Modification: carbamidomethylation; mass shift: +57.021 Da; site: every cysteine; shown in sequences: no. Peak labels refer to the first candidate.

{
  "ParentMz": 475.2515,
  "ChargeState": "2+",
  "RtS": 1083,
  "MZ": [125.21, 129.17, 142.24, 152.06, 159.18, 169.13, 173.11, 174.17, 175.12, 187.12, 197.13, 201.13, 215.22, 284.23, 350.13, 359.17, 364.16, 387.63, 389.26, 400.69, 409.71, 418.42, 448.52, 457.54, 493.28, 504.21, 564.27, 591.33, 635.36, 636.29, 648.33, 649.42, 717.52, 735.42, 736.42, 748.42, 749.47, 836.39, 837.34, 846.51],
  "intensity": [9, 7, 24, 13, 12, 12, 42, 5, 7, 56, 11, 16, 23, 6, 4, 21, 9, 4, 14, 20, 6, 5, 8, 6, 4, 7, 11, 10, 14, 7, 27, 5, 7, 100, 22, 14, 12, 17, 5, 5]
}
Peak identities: y1 at 175.12, a2 at 187.12, b2-H2O at 197.13, b2 at 215.22, b3-H2O at 284.23, b4 at 359.17, y3 at 389.26, y8-H2O 2+ at 409.71, y4 at 504.21, y5 at 591.33, y6 at 648.33, y6 isotope at 649.42, y7 at 735.42, y7 isotope at 736.42, y8 at 836.39, y8 isotope at 837.34
Proposed sequence: LTSGSDTLR (99%)
Theoretical neutral mass: 948.4876 Da
Mass error: +0.9 ppm
Matched intensity: 55%
Cleavages seen: 7 of 8
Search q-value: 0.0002
Observed mass: 948.488 Da
Stretches of unproven order: T7-L8

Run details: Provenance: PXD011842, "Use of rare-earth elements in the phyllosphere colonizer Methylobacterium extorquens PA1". Species: Methylorubrum extorquens PA1. Sample conditions: strain: PA1; material: bacterial cells. Cleavage enzyme: trypsin. Fragmentation by HCD; spectra measured on Orbitrap Fusion. Fragment masses are of low resolution, good to about 0.5 m/z.